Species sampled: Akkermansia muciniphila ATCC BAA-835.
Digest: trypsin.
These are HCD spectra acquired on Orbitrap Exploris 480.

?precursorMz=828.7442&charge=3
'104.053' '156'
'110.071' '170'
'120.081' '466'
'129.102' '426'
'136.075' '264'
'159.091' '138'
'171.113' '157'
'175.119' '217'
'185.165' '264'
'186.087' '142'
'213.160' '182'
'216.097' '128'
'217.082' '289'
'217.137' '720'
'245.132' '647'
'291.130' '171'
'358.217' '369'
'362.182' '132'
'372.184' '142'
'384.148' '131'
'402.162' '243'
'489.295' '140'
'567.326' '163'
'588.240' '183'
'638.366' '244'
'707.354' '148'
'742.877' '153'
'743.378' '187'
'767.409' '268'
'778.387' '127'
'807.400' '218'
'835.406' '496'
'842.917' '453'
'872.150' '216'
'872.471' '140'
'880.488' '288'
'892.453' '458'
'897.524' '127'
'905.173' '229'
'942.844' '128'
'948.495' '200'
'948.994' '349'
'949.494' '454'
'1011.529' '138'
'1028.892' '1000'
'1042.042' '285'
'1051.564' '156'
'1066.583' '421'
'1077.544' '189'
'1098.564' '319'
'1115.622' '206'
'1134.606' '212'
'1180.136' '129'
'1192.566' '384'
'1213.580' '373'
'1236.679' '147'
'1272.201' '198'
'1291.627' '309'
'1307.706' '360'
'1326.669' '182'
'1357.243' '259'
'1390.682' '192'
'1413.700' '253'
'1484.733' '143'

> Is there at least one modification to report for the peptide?
Modifications to report: none.

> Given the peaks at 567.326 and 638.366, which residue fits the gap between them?
Difference 71.040, in line with alanine (A) (residue mass 71.037).

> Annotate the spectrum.
104.05 is imm. M | 136.08 is imm. Y | 159.09 is imm. W | 175.12 is y1 | 217.08 is b2 | 384.15 is b4-18 | 402.16 is b4 | 567.33 is y4 | 588.24 is b5 | 638.37 is y5 | 707.35 is y12^2 | 742.88 is y13^2 | 743.38 is y13^2 M+1 | 767.41 is y6 | 807.40 is y14^2 | 842.92 is y15^2 | 880.49 is y7 | 892.45 is y16^2 | 948.99 is y17^2 | 949.49 is y17^2 M+1 | 1011.53 is y8 | 1042.04 is y18^2 | 1098.56 is y9 | 1213.58 is y10 | 1326.67 is y11 | 1413.70 is y12 | 1484.73 is y13

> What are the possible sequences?
1) TDGQWLVAEASLDSMLEAYTKR	near certain, 99%

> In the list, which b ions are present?
b2, b4 and b5.

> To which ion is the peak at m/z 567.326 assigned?
The peak at m/z 567.326 belongs to y4, i.e. the last 4 residues (YTKR), charge 1+.